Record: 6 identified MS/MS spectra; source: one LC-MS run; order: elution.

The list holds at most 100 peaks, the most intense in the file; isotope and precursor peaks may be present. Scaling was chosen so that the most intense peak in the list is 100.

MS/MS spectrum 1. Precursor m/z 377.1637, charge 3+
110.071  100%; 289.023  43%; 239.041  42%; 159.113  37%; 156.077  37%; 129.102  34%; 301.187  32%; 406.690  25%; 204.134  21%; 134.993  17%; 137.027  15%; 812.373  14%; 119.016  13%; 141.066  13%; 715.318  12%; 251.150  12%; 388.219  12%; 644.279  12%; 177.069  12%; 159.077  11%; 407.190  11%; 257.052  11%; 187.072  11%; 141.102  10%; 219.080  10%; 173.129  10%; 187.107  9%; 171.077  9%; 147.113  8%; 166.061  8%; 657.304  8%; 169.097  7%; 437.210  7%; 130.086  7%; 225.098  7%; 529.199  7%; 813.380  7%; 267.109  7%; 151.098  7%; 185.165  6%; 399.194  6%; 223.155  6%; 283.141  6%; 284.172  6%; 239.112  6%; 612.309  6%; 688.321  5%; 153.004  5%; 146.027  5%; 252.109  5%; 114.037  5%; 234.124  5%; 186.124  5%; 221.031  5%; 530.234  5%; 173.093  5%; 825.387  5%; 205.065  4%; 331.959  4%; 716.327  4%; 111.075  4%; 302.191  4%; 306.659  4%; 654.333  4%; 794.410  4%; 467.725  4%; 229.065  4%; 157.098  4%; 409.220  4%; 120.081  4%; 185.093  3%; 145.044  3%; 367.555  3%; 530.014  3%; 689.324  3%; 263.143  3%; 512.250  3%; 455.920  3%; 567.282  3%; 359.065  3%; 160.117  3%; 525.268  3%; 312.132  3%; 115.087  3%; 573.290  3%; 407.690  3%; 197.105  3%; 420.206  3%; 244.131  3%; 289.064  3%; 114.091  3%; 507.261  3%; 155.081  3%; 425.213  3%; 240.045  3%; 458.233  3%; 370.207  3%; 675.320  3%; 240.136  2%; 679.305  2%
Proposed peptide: ADMPANMDKH (0.99)
Modified residues: none | Formula: C45H72N14O16S2 | Calculated mass: 1128.4692 Da
Identified fragments: 110.071 imm. H | 111.075 imm. H+i | 156.077 y1 | 159.077 a2 | 187.072 b2 | 283.141 int. PAN | 284.172 y2 | 399.194 y3 | 406.690 y7(2+) | 407.190 y7(2+)+i | 407.690 y7(2+)+2i | 530.234 y4 | 644.279 y5 | 657.304 int. PANMDK | 715.318 y6 | 716.327 y6+i | 812.373 y7 | 813.380 y7+i

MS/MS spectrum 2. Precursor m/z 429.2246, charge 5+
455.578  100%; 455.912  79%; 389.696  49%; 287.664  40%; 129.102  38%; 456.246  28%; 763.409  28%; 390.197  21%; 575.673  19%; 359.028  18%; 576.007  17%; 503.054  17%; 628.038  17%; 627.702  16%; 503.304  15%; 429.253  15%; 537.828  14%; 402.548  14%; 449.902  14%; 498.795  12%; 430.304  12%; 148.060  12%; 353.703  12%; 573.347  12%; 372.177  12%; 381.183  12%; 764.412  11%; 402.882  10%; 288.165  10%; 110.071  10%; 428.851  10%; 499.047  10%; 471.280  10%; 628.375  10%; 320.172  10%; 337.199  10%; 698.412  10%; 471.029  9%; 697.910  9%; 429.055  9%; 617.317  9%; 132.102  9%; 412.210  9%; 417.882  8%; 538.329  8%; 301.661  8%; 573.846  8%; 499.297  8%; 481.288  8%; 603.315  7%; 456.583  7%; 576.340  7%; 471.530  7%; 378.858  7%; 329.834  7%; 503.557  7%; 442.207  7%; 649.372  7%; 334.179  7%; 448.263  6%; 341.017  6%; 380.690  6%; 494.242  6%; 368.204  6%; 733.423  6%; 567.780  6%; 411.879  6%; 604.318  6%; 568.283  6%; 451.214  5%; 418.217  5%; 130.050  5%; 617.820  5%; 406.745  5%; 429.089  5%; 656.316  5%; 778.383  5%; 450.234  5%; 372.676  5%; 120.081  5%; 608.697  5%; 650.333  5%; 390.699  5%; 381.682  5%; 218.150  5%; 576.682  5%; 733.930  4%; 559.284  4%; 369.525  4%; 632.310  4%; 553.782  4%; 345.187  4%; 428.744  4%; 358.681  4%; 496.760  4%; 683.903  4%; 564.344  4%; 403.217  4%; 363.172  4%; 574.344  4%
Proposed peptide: RYKSQDPRNPHNDRFVL (0.90)
Modified residues: none | Formula: C93H144N32O27 | Calculated mass: 2141.0879 Da
Identified fragments: 110.071 imm. H | 120.081 imm. F | 132.102 y1 | 320.172 b2 | 368.204 int. PRN | 380.690 b6-18(2+) | 381.183 b6-17(2+) | 381.682 b6-17(2+)+i | 389.696 b6(2+) | 390.197 b6(2+)+i | 390.699 b6(2+)+2i | 448.263 b3 | 455.578 y11(3+) | 455.912 y11(3+)+i | 456.246 y11(3+)+2i | 456.583 y11(3+)+3i | 649.372 y5 | 763.409 y6 | 764.412 y6+i | 778.383 b6

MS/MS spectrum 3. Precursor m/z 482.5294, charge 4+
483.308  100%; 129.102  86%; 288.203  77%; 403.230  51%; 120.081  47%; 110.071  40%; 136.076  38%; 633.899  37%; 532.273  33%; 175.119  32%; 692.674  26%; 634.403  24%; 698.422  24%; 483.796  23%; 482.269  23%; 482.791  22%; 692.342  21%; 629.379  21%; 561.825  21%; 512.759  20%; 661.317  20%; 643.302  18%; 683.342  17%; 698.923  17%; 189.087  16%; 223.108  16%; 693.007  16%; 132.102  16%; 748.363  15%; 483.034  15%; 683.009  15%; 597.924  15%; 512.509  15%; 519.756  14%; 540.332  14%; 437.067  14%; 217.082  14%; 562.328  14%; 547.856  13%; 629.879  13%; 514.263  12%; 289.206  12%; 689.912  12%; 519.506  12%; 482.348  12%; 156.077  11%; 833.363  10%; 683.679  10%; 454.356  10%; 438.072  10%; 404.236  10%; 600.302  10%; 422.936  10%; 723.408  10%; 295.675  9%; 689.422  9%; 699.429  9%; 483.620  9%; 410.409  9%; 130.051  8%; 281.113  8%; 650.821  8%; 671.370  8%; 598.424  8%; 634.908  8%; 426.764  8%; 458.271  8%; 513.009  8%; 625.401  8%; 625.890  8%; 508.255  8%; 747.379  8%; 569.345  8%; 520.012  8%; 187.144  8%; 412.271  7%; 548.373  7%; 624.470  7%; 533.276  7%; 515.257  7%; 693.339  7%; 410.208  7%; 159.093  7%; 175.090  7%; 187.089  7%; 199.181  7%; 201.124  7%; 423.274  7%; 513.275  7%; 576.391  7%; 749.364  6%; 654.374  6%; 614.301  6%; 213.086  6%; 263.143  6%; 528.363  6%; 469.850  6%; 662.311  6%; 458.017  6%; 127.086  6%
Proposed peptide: LLRIKKTIQGDEEDLR (0.99)
Modified residues: none | Formula: C83H147N25O27 | Calculated mass: 1926.0898 Da
Identified fragments: 175.119 y1 | 199.181 a2 | 288.203 y2 | 289.206 y2+i | 403.230 y3 | 404.236 y3+i | 422.936 b11(3+) | 423.274 b11(3+)+i | 514.263 y4-18 | 532.273 y4 | 533.276 y4+i | 576.391 b10(2+) | 633.899 b11(2+) | 634.403 b11(2+)+i | 634.908 b11(2+)+2i | 643.302 y5-18 | 661.317 y5 | 689.422 b12-18(2+) | 689.912 b12-17(2+) | 698.422 b12(2+) | 698.923 b12(2+)+i | 699.429 b12(2+)+2i | 833.363 y7

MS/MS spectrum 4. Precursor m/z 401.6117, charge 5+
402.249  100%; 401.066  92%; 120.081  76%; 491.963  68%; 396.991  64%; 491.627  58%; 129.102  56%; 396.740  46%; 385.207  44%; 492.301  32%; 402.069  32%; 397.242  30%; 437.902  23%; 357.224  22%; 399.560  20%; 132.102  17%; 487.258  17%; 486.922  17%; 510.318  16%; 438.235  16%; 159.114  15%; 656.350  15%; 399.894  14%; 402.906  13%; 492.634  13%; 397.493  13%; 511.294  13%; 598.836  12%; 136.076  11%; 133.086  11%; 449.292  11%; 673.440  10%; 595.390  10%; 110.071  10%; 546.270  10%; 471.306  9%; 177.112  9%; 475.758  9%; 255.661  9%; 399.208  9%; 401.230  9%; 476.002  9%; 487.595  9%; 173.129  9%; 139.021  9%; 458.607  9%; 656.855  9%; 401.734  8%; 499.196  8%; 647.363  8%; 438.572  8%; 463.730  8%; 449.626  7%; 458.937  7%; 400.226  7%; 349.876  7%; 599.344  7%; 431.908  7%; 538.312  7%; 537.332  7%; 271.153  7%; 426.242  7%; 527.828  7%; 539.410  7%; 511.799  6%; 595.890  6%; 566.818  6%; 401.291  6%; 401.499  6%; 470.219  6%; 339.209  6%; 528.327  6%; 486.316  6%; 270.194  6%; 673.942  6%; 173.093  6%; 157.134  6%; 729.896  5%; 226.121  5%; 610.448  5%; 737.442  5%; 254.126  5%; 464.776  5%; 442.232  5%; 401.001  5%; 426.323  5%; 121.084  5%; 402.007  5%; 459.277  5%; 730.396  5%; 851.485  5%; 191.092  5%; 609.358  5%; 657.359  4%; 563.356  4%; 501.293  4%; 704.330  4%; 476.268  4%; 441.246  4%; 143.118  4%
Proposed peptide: NRQFFDERWSKHRVV (0.90)
Modified residues: none | Formula: C90H134N30O23 | Calculated mass: 2003.0238 Da
Identified fragments: 110.071 imm. H | 120.081 imm. F | 121.084 imm. F+i | 254.126 b2-17 | 255.661 y4(2+) | 271.153 b2 | 399.208 b3 | 399.560 y9(3+) | 399.894 y9(3+)+i | 400.226 y9(3+)+2i | 437.902 y10(3+) | 438.235 y10(3+)+i | 438.572 y10(3+)+2i | 486.922 y11(3+) | 487.258 y11(3+)+i | 487.595 y11(3+)+2i | 492.301 y4-18 | 510.318 y4 | 546.270 b4 | 598.836 y9(2+) | 599.344 y9(2+)+i | 656.350 y10(2+) | 656.855 y10(2+)+i | 657.359 y10(2+)+2i | 729.896 y11(2+) | 730.396 y11(2+)+i

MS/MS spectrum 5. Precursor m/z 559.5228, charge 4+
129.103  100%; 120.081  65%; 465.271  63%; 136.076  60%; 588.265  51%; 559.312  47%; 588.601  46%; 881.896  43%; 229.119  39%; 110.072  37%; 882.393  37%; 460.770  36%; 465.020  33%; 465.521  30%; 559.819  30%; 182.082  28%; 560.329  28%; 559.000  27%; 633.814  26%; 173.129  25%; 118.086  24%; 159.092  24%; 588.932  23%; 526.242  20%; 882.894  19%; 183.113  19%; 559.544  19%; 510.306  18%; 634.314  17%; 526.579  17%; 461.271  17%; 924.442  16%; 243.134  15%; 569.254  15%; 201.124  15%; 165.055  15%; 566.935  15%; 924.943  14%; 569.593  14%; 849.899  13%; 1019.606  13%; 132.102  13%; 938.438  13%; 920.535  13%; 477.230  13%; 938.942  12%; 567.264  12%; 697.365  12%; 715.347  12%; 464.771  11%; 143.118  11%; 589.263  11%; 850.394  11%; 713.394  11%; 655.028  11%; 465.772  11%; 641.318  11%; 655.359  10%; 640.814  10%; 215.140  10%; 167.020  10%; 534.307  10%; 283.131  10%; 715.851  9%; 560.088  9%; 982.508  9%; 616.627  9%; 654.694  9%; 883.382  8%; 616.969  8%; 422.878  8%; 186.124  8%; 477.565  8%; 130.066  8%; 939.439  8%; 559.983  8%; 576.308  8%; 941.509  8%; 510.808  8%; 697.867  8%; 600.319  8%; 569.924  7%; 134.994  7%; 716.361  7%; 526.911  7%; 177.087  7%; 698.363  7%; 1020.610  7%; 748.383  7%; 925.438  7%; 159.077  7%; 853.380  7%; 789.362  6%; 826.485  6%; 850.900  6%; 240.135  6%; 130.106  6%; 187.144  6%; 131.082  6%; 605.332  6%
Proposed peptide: RRGATELTHEDYM(ox)EGILEV (0.99)
Modified residues: oxidation on M13 | Formula: C94H151N27O34S | Calculated mass: 2234.0637 Da
Identified fragments: 110.072 imm. H | 118.086 y1 | 136.076 imm. Y | 229.119 y2-18 | 422.878 b11(3+) | 477.230 b12(3+) | 477.565 b12(3+)+i | 526.242 b13(3+) | 526.579 b13(3+)+i | 526.911 b13(3+)+2i | 569.254 b14(3+) | 569.593 b14(3+)+i | 569.924 b14(3+)+2i | 576.308 b10(2+) | 588.265 b15(3+) | 588.601 b15(3+)+i | 588.932 b15(3+)+2i | 589.263 b15(3+)+3i | 633.814 b11(2+) | 634.314 b11(2+)+i | 715.347 b12(2+) | 715.851 b12(2+)+i | 853.380 b14(2+) | 881.896 b15(2+) | 882.393 b15(2+)+i | 882.894 b15(2+)+2i | 938.438 b16(2+) | 938.942 b16(2+)+i | 939.439 b16(2+)+2i

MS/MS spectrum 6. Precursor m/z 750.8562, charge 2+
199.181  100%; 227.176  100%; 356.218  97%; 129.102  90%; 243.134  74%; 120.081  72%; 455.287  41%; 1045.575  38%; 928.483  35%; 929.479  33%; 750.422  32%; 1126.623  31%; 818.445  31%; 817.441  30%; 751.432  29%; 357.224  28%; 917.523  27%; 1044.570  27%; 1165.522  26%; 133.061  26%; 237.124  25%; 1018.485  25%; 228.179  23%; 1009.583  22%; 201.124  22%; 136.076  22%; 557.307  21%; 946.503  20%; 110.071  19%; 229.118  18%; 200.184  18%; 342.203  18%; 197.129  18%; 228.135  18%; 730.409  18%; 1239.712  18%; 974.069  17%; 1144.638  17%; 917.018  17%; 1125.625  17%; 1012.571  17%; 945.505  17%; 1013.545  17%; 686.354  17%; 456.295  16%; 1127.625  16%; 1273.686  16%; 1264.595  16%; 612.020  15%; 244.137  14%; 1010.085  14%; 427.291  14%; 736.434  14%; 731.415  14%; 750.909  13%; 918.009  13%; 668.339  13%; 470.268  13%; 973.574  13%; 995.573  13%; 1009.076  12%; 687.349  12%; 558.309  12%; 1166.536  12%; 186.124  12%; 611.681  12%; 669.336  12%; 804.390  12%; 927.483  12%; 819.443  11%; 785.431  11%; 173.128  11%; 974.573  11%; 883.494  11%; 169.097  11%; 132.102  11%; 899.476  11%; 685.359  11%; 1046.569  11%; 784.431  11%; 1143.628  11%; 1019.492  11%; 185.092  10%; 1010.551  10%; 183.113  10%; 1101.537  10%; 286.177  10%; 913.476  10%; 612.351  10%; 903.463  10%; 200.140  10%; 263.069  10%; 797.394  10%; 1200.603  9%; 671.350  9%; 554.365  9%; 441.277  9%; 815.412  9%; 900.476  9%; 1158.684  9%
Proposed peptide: KFGVEQDVDM(ox)VFA (0.90)
Modified residues: oxidation on M10 | Formula: C67H101N15O22S | Calculated mass: 1499.6966 Da
Identified fragments: 120.081 imm. F | 237.124 y2 | 671.350 b6-18 | 804.390 b7 | 903.463 b8 | 1018.485 b9 | 1019.492 b9+i | 1165.522 b10 | 1264.595 b11
Further peaks fit a co-eluting peptide: LLEVVQSGGKNIEL, 2+, precursor 749.93. Ions: 132.102 y1 | 227.176 b2 | 356.218 b3 | 455.287 b4 | 730.409 y7 | 817.441 y8 | 883.494 b9 | 945.505 y9 | 1044.570 y10 | 1125.625 b11

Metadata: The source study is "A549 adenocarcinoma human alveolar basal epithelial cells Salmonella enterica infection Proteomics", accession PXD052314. Species listed for the study: Escherichia coli and Homo sapiens. There was no protease digestion in this experiment. Measured on Orbitrap Exploris 480 (HCD).